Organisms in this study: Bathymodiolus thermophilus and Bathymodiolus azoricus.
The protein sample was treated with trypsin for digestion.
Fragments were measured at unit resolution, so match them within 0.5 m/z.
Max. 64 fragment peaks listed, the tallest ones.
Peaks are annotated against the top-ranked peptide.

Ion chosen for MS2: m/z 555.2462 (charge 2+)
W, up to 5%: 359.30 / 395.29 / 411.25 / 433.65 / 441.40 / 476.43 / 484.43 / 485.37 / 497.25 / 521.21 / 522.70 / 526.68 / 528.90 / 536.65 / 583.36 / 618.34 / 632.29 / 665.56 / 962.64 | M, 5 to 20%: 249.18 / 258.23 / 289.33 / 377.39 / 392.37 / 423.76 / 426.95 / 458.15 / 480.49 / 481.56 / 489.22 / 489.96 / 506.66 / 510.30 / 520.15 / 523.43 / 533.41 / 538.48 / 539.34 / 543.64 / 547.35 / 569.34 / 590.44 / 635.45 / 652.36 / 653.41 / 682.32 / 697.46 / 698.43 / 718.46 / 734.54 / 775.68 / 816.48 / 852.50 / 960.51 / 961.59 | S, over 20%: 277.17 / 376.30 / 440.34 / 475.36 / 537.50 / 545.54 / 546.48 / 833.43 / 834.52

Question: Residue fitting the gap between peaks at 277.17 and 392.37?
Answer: The spacing of 115.20 matches aspartate (D), whose residue mass is 115.03.

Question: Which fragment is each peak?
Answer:
- 289.33: y2+
- 376.30: y3+
- 475.36: y4+
- 590.44: y5+
- 718.46: y6+
- 833.43: y7+
- 277.17: b2+
- 392.37: b3+
- 635.45: b5+
- 734.54: b6+
- 359.30: y3-NH3+
- 816.48: y7-NH3+
- 618.34: b5-NH3+
- 249.18: a2+
- 546.48: parent-H2O++
- 377.39: y3+ M+1
- 476.43: y4+ M+1
- 834.52: y7+ M+1

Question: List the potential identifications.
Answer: FEDQDVSNR (prob. 99%)

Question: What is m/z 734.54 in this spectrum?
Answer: Peak at m/z 734.54, assigned b6+: the first 6 residues (FEDQDV), charge 1+.

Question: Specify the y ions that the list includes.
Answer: y2, y3, y4, y5, y6 and y7.

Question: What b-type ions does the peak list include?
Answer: b2, b3, b5 and b6.

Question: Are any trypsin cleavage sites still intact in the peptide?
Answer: Zero missed sites.